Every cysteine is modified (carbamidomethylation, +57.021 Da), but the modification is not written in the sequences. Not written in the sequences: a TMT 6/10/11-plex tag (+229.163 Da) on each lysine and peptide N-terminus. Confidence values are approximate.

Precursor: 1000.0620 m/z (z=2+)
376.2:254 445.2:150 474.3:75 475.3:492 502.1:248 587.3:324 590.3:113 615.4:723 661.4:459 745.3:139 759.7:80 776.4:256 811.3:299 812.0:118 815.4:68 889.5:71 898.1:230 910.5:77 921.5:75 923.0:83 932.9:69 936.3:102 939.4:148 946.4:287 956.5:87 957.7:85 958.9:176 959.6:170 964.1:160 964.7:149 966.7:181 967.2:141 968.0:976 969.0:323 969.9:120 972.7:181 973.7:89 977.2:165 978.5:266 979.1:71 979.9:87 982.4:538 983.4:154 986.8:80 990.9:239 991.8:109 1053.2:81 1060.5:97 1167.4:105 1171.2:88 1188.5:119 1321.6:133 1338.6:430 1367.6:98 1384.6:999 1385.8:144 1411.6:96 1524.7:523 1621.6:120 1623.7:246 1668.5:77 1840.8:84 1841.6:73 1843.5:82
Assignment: TNGLPVQNGIDADVK
Reliability: high
PTMs: only the fixed ones
Formula: C81[13C]8H149N21[15N]2O28
Theoretical neutral mass: 1998.1151 Da
Protein: Pumilio homolog 1 (Pum1, Q80U78)
Position in protein: 279-293
Residues the ladder does not order: T1-N2, P5-V6
Fragment assignments: 376.2 = y1; 475.3 = y2; 590.3 = y3; 661.4 = y4; 776.4 = y5; 889.5 = y6; 946.4 = y7; 1060.5 = y8; 1188.5 = y9; 1384.6 = y11; 445.2 = b2; 502.1 = b3; 615.4 = b4; 811.3 = b6; 939.4 = b7; 1338.6 = b11; 1524.7 = b13; 1623.7 = b14; 1367.6 = y11-NH3; 921.5 = b7-H2O; 1321.6 = b11-NH3; 474.3 = a3; 587.3 = a4; 990.9 = precursor-H2O²⁺; 1385.8 = y11 13C

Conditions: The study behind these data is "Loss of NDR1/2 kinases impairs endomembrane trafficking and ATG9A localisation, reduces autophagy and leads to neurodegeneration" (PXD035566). The sample is from Mus musculus. The study asks how loss of the kinases NDR1 and NDR2 in neurons affects brain proteostasis, endocytosis and autophagy. Hippocampi from five neuron-specific Ndr1/2 double knockout mice and five control littermates at postnatal day 20 were TMT 10-plex labelled and analysed for total proteome and phosphoproteome. Only two runs are deposited: one high-pH fraction of the total proteome acquired with two fragmentation methods. Conditions of this sample: strain: C57BL/6J background; material: hippocampus; time: postnatal day 20; extract: total proteome (phospho-enrichment flow-through), high-pH reversed-phase fraction; tmt mix: 5 control and 5 Ndr1/2 double knockout hippocampi; fraction: high-pH fraction 4. Protein digestion was performed with trypsin. Fragmentation was carried out by CID, with Orbitrap Eclipse as the instrument. Fragment tolerance: 0.5 m/z.